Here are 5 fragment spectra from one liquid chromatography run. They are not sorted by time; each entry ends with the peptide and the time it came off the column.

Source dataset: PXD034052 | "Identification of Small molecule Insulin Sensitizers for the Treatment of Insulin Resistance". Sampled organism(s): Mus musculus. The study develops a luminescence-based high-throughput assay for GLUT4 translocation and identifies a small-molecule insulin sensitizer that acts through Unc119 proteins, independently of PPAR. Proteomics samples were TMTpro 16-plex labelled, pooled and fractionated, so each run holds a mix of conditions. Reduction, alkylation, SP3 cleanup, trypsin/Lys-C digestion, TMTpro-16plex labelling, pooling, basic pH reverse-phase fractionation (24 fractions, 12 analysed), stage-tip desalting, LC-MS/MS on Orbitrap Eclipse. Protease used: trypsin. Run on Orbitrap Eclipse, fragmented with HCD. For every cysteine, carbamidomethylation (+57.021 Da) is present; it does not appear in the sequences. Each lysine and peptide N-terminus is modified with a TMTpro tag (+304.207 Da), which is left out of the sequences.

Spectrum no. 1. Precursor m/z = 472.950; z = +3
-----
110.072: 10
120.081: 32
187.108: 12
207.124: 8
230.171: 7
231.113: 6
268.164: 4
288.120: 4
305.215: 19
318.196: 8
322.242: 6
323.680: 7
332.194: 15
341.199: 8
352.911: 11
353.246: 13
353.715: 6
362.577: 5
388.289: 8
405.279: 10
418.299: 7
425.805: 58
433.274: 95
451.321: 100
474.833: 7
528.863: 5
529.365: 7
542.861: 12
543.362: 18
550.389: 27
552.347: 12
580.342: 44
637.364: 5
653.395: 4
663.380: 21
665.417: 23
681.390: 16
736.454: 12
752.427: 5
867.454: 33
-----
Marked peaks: {"451.321": "y1", "433.274": "b1", "580.342": "b2", "867.454": "b5", "120.081": "imm. F", "550.389": "y2", "665.417": "y3", "663.380": "b3-H2O", "305.215": "intact tag", "681.390": "b3", "552.347": "a2", "736.454": "y4", "405.279": "a1", "752.427": "b4", "288.120": "internal TAD", "653.395": "a3"}
Proposed sequence: QFTADVK
Match probability: 0.99
RT (min): 14.3

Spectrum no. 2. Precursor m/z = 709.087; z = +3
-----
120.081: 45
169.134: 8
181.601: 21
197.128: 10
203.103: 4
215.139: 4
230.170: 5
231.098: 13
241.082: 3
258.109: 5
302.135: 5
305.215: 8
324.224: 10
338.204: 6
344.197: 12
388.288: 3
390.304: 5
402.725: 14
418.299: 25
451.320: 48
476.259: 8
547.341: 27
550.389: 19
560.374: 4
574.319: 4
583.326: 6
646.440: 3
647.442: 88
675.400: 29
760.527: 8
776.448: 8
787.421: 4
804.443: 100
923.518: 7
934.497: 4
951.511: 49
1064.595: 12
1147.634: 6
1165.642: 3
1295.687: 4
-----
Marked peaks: {"804.443": "b4", "647.442": "y3", "951.511": "b5", "451.320": "y1", "120.081": "imm. F", "675.400": "b3", "547.341": "b2", "418.299": "b1", "550.389": "y2", "231.098": "internal TE", "1064.595": "b6", "324.224": "y3^2", "197.128": "internal PV", "305.215": "intact tag", "776.448": "a4", "760.527": "y4", "169.134": "internal PV-CO", "923.518": "a5", "1147.634": "b7-H2O", "390.304": "a1", "258.109": "internal EQ", "302.135": "internal TEA", "215.139": "internal LT", "203.103": "internal TE-CO", "787.421": "b4-NH3", "1165.642": "b7"}
Proposed sequence: IEQEFLTEALPVK
Match probability: 0.99
RT (min): 67.5

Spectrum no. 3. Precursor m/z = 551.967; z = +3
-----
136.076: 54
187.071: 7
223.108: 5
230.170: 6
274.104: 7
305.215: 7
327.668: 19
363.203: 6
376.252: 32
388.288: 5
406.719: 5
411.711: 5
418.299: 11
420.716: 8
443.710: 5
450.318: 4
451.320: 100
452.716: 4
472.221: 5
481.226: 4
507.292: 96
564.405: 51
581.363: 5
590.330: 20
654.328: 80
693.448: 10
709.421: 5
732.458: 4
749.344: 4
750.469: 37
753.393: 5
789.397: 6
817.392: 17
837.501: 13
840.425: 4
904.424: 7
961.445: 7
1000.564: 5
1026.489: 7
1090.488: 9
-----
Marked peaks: {"451.320": "y1", "507.292": "b2", "654.328": "b3", "136.076": "imm. Y", "564.405": "y2", "750.469": "y4", "376.252": "b1", "590.330": "b3-CH4SO", "817.392": "b4", "837.501": "y5", "693.448": "y3", "1090.488": "b7", "305.215": "intact tag", "187.071": "internal GE", "904.424": "b5", "1026.489": "b7-CH4SO", "961.445": "b6", "274.104": "internal SGE", "789.397": "a4", "753.393": "b4-CH4SO", "1000.564": "y6", "732.458": "y4-H2O", "840.425": "b5-CH4SO"}
Proposed sequence: AMM[+15.9949]YSGELK
Match probability: 0.99
RT (min): 17.5

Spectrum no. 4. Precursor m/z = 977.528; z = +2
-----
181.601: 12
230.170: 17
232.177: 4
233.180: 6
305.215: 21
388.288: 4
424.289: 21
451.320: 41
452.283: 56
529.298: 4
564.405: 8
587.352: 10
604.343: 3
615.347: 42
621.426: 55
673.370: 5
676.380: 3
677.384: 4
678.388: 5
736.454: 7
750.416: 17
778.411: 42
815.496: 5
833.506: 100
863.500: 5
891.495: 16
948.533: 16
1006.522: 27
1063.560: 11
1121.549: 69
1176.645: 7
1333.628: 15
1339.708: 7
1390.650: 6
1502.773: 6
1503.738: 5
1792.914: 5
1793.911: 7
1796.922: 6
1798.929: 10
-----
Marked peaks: {"833.506": "y5", "1121.549": "b6", "452.283": "b1", "621.426": "y3", "615.347": "b2", "778.411": "b3", "451.320": "y1", "1006.522": "b5", "305.215": "intact tag", "424.289": "a1", "750.416": "a3", "891.495": "b4", "948.533": "y6", "1333.628": "b8", "1063.560": "y7", "587.352": "a2", "564.405": "y2", "1176.645": "y8", "1339.708": "y9", "736.454": "y4", "1502.773": "y10", "1390.650": "b9", "815.496": "y5-H2O", "863.500": "a4", "1503.738": "b10"}
Proposed sequence: FYYIDDPDGLK
Match probability: 0.99
RT (min): 48.8

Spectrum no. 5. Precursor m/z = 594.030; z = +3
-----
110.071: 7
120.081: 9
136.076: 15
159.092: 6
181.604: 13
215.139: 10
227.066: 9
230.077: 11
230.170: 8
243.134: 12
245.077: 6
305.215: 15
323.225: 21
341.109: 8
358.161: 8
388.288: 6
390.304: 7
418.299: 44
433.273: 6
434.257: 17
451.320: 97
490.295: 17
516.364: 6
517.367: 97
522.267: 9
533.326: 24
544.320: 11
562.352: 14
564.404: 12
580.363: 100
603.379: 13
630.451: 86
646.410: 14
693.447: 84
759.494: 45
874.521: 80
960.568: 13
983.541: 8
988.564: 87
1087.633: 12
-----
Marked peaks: {"580.363": "y2", "451.320": "y1", "517.367": "b2", "988.564": "b6", "630.451": "b3", "693.447": "y3", "874.521": "b5", "759.494": "b4", "418.299": "b1", "305.215": "intact tag", "562.352": "y2-H2O", "960.568": "a6", "1087.633": "b7", "243.134": "internal LE", "230.077": "internal DN", "215.139": "internal LE-CO", "227.066": "internal ED-H2O", "358.161": "internal LED", "390.304": "a1", "245.077": "internal ED"}
Proposed sequence: LVLEDNVLEK
Match probability: 0.99
RT (min): 49.7